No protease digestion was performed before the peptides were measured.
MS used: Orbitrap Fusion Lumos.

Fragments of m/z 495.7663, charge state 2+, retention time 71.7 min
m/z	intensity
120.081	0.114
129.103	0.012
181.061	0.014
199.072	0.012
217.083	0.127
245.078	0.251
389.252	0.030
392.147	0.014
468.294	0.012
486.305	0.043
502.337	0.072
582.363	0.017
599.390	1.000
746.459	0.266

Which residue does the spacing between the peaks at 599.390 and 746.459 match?
gap=147.069; residue=phenylalanine (F); residue mass=147.068

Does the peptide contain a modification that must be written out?
None to report.

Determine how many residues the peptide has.
Residues: 8.

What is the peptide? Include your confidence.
{"DEFPLTRL": "95%"}

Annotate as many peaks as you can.
389.252 (y3) | 502.337 (y4) | 599.390 (y5) | 746.459 (y6) | 245.078 (b2) | 392.147 (b3) | 582.363 (y5-NH3) | 217.083 (a2) | 468.294 (internal PLTR) | 120.081 (F immonium)